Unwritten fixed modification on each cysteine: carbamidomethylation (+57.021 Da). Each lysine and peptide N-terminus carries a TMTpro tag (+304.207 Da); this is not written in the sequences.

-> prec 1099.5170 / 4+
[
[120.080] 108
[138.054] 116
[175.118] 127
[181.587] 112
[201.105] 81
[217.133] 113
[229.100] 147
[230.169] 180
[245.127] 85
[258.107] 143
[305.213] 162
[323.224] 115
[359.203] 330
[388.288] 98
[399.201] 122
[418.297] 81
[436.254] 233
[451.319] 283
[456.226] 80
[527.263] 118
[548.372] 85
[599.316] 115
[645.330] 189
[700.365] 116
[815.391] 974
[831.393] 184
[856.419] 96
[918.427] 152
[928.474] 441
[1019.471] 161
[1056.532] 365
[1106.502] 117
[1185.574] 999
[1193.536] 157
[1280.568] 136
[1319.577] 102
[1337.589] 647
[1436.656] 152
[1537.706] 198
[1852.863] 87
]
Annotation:
175.118	y1 +R
359.203	y3 +PS
645.330	y6 +GTQ
831.393	y8 +GE
918.427	y9 +S
1019.471	y10 +T
1106.502	y11 +S
1193.536	y12 +S
1280.568	y13 +S
1337.589	y14 +G
1436.656	y15 +V
1537.706	y16 +T
1852.863	y19 +PFA
436.254	b1 +M
599.316	b2 +Y
700.365	b3 +T
815.391	b4 +D
928.474	b5 +I
1056.532	b6 +Q
1185.574	b7 +E
245.127	y2-NH3
1319.577	y14-H2O
201.105	internal PM-CO
229.100	internal PM
258.107	internal QE
456.226	internal PMLN
527.263	internal PMLNA
120.080	Imm-F
305.213	intact tag
Peptide call: MYTDIQEPMLNAAQEQFGGNPFATVGSSSTSGEGTQPSR
Match probability: 0.99
Could also be: n/a
PTMs: only the fixed ones
Formula: C180[13C]7H289N49[15N]2O67S2
Explained intensity: 83%
Bonds covered: 20 of 38
Species: Mus musculus
Precursor neutral mass: 4394.039 Da
Stretches of unproven order: P8-N20, P21-A23, G32-E33, G34-Q36, P37-S38

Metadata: Sample origin: Mus musculus. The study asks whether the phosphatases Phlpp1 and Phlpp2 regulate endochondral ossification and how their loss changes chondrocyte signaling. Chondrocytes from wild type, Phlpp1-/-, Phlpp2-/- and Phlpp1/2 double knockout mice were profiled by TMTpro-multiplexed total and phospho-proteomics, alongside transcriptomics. Experimental condition: material: chondrocytes; extract: total protein (unenriched); fraction: 02. Digestion was done with trypsin. The experiment used Orbitrap Fusion Lumos as its mass spectrometer.